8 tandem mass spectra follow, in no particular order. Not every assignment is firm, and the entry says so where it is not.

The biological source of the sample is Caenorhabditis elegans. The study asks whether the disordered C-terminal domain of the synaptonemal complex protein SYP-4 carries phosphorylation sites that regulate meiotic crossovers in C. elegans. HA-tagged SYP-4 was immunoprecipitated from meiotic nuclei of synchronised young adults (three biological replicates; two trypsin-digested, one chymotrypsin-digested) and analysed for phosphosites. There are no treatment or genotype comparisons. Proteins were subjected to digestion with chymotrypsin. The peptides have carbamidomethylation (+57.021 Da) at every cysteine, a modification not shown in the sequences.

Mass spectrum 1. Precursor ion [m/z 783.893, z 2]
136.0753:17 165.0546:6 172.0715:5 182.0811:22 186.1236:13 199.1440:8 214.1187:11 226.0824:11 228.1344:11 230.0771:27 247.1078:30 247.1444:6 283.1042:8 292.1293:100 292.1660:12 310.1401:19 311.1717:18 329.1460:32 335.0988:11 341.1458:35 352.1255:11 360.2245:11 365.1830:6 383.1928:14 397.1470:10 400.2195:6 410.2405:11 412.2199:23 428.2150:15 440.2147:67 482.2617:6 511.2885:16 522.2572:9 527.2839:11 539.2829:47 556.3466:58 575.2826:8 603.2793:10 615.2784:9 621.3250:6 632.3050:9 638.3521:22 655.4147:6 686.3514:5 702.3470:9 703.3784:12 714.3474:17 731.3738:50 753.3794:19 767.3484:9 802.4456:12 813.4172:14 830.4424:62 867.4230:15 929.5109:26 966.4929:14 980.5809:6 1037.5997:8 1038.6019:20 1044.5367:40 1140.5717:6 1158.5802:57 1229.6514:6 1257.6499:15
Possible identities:
  KYPENVVVDNVQY (prob. 99%)
Molecular formula: C71H107N17O23; Intensity explained: 60%; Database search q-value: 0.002; Measured neutral mass: 1565.771 Da; Order not fixed by the main ion series: K1-Y2, P3-N5
Assignments: y1 = 182.0811, y2 = 310.1401, b2 = 292.1660, b5 = 632.3050, b6 = 731.3738, b7 = 830.4424, b8 = 929.5109, b9 = 1044.5367, b10 = 1158.5802, b11 = 1257.6499, y2-H2O = 292.1293, b5-NH3 = 615.2784, b6-NH3 = 714.3474, b7-NH3 = 813.4172, b10-H2O = 1140.5717, a6 = 703.3784, a7 = 802.4456, a11 = 1229.6514, int. VDN = 329.1460, int. PEN = 341.1458, int. VVDN = 428.2150, int. PENV = 440.2147, int. PENVV = 539.2829, int. PENVVV = 638.3521, imm. Y = 136.0753

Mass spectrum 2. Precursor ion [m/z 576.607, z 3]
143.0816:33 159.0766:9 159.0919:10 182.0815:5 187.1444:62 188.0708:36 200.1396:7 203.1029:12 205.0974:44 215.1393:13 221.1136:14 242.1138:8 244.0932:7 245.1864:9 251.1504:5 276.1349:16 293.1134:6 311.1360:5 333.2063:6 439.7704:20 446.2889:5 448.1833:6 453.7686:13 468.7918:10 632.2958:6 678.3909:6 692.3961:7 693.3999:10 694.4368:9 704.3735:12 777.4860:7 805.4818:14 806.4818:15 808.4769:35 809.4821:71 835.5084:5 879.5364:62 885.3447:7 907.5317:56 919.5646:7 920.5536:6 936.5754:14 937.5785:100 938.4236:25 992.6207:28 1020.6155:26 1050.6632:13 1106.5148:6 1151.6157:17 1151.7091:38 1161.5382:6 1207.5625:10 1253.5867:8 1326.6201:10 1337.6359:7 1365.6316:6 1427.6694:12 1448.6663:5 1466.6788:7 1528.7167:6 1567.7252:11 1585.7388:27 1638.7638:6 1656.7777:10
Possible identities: unassigned
Measured neutral mass: 1726.799 Da

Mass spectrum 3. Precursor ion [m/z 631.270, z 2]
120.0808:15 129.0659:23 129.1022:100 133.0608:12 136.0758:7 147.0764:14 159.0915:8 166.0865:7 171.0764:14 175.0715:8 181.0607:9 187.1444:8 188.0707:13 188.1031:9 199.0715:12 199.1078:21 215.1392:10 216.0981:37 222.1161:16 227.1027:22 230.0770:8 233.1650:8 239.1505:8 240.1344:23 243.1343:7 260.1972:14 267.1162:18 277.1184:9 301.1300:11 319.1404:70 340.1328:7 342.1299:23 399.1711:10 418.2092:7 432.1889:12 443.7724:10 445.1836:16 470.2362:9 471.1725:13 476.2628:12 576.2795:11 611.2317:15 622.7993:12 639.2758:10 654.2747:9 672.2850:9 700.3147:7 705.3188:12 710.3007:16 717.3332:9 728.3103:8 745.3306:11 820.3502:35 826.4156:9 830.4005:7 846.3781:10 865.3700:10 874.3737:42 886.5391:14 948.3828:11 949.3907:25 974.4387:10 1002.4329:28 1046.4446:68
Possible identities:
  TNPEDEGTVHY (prob. 99%)
Molecular formula: C53H76N14O22; Intensity explained: 32%; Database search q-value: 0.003; Measured neutral mass: 1260.525 Da; Order not fixed by the main ion series: T1-N2, G7-T8, H10-Y11
Assignments: y2 = 319.1404, y3 = 418.2092, y5 = 576.2795, y6 = 705.3188, y7 = 820.3502, y8 = 949.3907, y9 = 1046.4446, b2 = 216.0981, y2-H2O = 301.1300, b2-NH3 = 199.0715, a2 = 188.1031, int. PED = 342.1299, int. PEDE = 471.1725, imm. Y = 136.0758

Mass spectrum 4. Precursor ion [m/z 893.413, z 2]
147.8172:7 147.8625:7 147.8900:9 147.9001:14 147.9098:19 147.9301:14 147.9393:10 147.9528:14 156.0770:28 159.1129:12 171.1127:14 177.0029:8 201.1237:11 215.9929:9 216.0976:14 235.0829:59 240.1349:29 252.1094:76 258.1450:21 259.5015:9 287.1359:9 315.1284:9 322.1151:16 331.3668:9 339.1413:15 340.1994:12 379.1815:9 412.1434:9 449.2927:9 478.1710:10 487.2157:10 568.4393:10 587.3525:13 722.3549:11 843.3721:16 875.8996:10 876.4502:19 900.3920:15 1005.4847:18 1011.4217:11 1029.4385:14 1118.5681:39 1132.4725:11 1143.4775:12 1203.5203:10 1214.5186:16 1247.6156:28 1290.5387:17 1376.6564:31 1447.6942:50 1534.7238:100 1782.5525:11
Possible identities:
  NHSAEELESSDRADIL (prob. 99%)
Molecular formula: C72H116N22O31; Intensity explained: 48%; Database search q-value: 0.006; Measured neutral mass: 1784.811 Da; Order not fixed by the main ion series: N1-H2, S9-D11, R12-L16
Assignments: y5 = 587.3525, y8 = 876.4502, y9 = 1005.4847, y10 = 1118.5681, y11 = 1247.6156, y12 = 1376.6564, y13 = 1447.6942, y14 = 1534.7238, b2 = 252.1094, b3 = 339.1413, b2-NH3 = 235.0829, b3-NH3 = 322.1151

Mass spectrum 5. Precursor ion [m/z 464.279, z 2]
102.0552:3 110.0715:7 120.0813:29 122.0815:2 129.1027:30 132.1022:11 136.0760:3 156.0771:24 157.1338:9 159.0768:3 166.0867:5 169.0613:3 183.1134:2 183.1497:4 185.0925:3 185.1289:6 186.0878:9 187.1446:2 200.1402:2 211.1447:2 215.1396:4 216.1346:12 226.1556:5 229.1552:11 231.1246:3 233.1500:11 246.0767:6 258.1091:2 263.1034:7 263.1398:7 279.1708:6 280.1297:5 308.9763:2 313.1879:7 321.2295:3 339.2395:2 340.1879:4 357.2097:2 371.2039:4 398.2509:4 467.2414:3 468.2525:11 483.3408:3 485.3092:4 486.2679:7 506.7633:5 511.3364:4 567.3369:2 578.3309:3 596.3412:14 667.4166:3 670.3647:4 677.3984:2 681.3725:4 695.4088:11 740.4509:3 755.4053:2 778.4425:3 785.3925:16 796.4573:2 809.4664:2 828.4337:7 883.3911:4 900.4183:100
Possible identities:
  KPLEQVTL (prob. 90%)
Molecular formula: C42H74N10O13; Intensity explained: 16%; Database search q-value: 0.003; Measured neutral mass: 926.543 Da; Order not fixed by the main ion series: K1-P2, E4-Q5
Assignments: y1 = 132.1022, y2 = 233.1500, b2 = 226.1556, b3 = 339.2395, b5 = 596.3412, b6 = 695.4088, b7 = 796.4573, y2-H2O = 215.1396, b3-H2O = 321.2295, b5-H2O = 578.3309, b6-H2O = 677.3984, b7-H2O = 778.4425, a6 = 667.4166, imm. E = 102.0552

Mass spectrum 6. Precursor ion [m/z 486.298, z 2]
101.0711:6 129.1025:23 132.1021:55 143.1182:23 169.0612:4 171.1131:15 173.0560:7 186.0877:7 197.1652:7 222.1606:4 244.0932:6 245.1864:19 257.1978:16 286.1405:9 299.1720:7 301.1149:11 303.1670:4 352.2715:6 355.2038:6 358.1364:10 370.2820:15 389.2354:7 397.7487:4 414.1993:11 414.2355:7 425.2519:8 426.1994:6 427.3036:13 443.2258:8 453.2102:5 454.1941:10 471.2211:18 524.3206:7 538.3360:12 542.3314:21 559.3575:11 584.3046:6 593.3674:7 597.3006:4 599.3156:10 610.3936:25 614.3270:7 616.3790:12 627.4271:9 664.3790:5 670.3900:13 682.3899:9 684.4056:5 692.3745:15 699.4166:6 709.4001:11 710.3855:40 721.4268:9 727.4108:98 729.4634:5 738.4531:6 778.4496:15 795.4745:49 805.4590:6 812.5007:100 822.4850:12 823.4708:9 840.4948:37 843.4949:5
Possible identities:
  KKLGDQGLL (prob. 99%)
Molecular formula: C43H78N12O13; Intensity explained: 65%; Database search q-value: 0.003; Measured neutral mass: 970.581 Da; Order not fixed by the main ion series: none
Assignments: y1 = 132.1021, y2 = 245.1864, y8 = 843.4949, b2 = 257.1978, b3 = 370.2820, b4 = 427.3036, b5 = 542.3314, b6 = 670.3900, b7 = 727.4108, b8 = 840.4948, y6-H2O = 584.3046, b3-H2O = 352.2715, b5-H2O = 524.3206, b7-H2O = 709.4001, b7-NH3 = 710.3855, b7-H2O 2+ = 355.2038, b8-H2O = 822.4850, b8-NH3 = 823.4708, a7 = 699.4166, a8 = 812.5007, int. LG-CO = 143.1182, int. LG = 171.1131, int. GD = 173.0560, int. QG = 186.0877, int. DQ = 244.0932, int. LGD = 286.1405, int. QGL = 299.1720, int. GDQ = 301.1149, int. GDQG = 358.1364, int. LGDQ = 414.1993, int. KLGD = 414.2355, imm. Q = 101.0711

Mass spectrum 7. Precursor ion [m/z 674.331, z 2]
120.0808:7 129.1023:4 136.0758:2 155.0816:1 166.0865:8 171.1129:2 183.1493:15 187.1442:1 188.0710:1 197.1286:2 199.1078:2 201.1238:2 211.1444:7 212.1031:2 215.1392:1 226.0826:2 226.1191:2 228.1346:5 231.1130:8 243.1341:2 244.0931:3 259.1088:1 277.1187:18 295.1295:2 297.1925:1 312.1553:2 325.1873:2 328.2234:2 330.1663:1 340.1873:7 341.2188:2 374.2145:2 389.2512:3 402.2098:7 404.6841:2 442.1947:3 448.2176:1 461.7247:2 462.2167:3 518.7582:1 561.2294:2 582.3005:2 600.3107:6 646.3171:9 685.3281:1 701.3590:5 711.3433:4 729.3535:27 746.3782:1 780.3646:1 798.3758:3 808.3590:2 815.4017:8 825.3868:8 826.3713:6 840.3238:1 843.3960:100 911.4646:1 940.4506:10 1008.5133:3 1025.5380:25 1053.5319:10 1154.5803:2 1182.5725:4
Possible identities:
  SRGTPTENPIEF (prob. 98%)
Molecular formula: C58H90N16O21; Intensity explained: 82%; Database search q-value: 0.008; Measured neutral mass: 1346.647 Da; Order not fixed by the main ion series: S1-T4, P5-T6
Assignments: y1 = 166.0865, y2 = 295.1295, b4 = 402.2098, b6 = 600.3107, b7 = 729.3535, b8 = 843.3960, b9 = 940.4506, b10 = 1053.5319, b11 = 1182.5725, y2-H2O = 277.1187, b6-H2O = 582.3005, b7-H2O = 711.3433, b8-H2O = 825.3868, b8-NH3 = 826.3713, b9-H2O 2+ = 461.7247, b9-NH3 2+ = 462.2167, b10-NH3 2+ = 518.7582, a4 = 374.2145, a7 = 701.3590, a8 = 815.4017, a10 = 1025.5380, a11 = 1154.5803, int. TP-CO = 171.1129, int. PI-CO = 183.1493, int. TP = 199.1078, int. PI = 211.1444, int. NP = 212.1031, int. IE-CO = 215.1392, int. EN-H2O = 226.0826, int. IE = 243.1341, int. EN = 244.0931, int. NPI = 325.1873, int. PIE = 340.1873, int. PTEN = 442.1947, imm. F = 120.0808

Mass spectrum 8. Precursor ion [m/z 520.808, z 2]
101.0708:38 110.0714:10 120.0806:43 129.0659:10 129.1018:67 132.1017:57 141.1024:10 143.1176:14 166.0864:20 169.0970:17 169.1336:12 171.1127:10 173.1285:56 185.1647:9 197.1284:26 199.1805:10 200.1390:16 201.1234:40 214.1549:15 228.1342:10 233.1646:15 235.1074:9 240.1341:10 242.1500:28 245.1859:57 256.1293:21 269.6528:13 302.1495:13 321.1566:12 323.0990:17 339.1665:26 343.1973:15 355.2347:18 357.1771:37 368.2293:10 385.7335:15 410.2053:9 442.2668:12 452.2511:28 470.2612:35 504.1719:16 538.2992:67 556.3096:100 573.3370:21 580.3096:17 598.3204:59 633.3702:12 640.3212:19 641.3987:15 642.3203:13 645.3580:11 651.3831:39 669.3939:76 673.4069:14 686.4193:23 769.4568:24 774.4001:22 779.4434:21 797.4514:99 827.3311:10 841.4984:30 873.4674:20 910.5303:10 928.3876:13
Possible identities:
  TVAPVDAVRL (prob. 50%)
Measured neutral mass: 1039.601 Da
Assignments: y1 = 132.1017, y5 = 573.3370, y7 = 769.4568, b2 = 201.1234, y5-NH3 = 556.3096, a2 = 173.1285